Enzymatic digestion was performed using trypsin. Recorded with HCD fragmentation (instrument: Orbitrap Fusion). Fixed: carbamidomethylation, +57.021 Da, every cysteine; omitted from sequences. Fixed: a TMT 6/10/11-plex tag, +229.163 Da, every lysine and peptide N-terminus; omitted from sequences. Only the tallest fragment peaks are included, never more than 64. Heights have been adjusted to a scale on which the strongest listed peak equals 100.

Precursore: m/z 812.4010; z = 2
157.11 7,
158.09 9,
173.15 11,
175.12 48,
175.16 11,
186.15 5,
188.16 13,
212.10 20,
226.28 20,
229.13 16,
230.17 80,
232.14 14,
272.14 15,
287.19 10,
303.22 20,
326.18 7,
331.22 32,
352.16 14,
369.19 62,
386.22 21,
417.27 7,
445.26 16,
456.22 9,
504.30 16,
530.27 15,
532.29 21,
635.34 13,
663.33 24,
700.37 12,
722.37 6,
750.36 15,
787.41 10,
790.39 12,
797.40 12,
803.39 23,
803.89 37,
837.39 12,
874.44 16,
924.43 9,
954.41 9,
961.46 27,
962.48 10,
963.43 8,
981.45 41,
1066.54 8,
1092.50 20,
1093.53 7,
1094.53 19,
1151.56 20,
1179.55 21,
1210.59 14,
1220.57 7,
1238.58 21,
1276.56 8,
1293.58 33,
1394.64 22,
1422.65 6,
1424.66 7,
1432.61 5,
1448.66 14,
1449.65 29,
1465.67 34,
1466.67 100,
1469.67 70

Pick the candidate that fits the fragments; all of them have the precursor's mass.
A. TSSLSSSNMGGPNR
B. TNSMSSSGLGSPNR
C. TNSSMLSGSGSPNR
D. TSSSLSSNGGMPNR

Answer B: TNSMSSSGLGSPNR.

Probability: 0.99
What each peak is: y1+ 175.12 | y3+ 386.22 | y5+ 530.27 | y7+ 700.37 | y8+ 787.41 | y9+ 874.44 | y10+ 961.46 | y11+ 1092.50 | y12+ 1179.55 | y13+ 1293.58 | b1+ 331.22 | b2+ 445.26 | b3+ 532.29 | b4+ 663.33 | b5+ 750.36 | b6+ 837.39 | b7+ 924.43 | b8+ 981.45 | b9+ 1094.53 | b10+ 1151.56 | b11+ 1238.58 | y1-H2O+ 157.11 | y1-NH3+ 158.09 | y2-NH3+ 272.14 | y3-NH3+ 369.19 | y4-NH3+ 456.22 | y13-NH3+ 1276.56 | b8-H2O+ 963.43 | b11-H2O+ 1220.57 | a1+ 303.22 | a2+ 417.27 | a3+ 504.30 | a4+ 635.34 | a5+ 722.37 | a9+ 1066.54 | a11+ 1210.59 | p-H2O++ 803.39 | p-NH3++ 803.89 | internal PN 212.10 | cleaved tag 230.17